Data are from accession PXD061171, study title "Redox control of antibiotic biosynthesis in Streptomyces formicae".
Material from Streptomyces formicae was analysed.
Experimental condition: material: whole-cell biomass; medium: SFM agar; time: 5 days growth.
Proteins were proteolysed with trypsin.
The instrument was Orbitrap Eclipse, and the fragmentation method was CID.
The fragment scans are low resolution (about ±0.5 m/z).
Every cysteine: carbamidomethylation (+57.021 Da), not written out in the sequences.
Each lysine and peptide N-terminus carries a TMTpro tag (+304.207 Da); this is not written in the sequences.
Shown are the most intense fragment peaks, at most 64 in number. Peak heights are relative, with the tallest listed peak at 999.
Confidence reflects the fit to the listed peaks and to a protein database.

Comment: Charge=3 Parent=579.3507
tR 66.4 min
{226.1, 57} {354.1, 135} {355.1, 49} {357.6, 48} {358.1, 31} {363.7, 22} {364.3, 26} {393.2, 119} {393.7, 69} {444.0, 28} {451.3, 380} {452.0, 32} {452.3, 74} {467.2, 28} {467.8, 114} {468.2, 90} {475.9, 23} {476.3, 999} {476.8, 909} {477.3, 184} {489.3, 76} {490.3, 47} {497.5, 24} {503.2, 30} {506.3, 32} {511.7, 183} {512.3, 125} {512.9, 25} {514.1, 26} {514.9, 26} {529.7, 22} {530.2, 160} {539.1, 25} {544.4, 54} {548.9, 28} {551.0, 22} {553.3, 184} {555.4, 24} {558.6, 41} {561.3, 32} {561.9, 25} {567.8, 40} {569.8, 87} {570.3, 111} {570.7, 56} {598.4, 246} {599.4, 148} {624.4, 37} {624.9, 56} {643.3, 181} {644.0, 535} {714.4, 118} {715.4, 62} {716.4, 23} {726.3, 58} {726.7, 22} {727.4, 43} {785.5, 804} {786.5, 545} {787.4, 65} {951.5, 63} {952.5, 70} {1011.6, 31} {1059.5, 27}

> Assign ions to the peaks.
451.3 y1 | 598.4 y2 | 363.7 y3++ | 951.5 y5 | 476.3 y5++ | 511.7 y6++ | 624.4 y8++ | 489.3 b2 | 714.4 b4 | 785.5 b5 | 393.2 b5++ | 570.3 b8++ | 643.3 b9++ | 467.8 y5-NH3++ or y5-H2O++ | 715.4 b4 M+1

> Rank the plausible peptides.
ALPQAPQQFK
Match confidence: 99%